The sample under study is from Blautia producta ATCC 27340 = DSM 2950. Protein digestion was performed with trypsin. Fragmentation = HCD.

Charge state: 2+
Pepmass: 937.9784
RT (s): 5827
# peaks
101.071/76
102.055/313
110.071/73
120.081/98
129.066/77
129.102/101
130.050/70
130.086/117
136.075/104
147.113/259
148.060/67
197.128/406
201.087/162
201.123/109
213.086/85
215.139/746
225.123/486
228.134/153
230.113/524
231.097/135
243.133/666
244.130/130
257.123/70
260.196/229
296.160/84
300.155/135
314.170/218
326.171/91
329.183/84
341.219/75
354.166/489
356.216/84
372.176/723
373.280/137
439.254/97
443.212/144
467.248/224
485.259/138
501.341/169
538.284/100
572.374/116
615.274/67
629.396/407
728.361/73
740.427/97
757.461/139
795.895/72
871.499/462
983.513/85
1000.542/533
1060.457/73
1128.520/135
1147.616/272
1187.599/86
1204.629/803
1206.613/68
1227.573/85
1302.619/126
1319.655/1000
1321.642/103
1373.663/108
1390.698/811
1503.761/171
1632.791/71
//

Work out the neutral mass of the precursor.
In daltons, 1873.942, from (m/z − 1.00728) × 2.

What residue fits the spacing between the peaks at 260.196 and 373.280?
The gap comes to 113.084. The residue that fits is leucine or isoleucine (L/I), residue mass 113.084.

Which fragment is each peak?
101.07 = immonium Q | 102.06 = a1 | 120.08 = immonium F | 129.07 = int(GA) | 129.10 = y1-H2O | 130.09 = y1-NH3 | 147.11 = y1 | 215.14 = a2 | 225.12 = b2-H2O | 243.13 = b2 | 257.12 = int(QGA) | 260.20 = y2 | 296.16 = int(ELA-H2O) | 300.16 = int(LAD) | 314.17 = int(ELA) | 354.17 = b3-H2O | 356.22 = int(IEL) | 372.18 = b3 | 373.28 = y3 | 467.25 = b4-H2O | 485.26 = b4 | 501.34 = y4 | 538.28 = b5-H2O | 572.37 = y5 | 629.40 = y6 | 740.43 = y7-NH3 | 757.46 = y7 | 871.50 = y8 | 983.51 = y9-NH3 | 1000.54 = y9 | 1147.62 = y10 | 1187.60 = y11-NH3 | 1204.63 = y11 | 1302.62 = y12-NH3 | 1319.66 = y12 | 1373.66 = y13-NH3 | 1390.70 = y13 | 1503.76 = y14

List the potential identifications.
EIELADGFENQGAQLIK [confident]

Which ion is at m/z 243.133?
For m/z 243.133, the assignment is b2: the first 2 residues (EI), charge 1+.

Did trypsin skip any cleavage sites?
No site was missed.

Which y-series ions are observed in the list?
y1, y2, y3, y4, y5, y6, y7, y8, y9, y10, y11, y12, y13 and y14.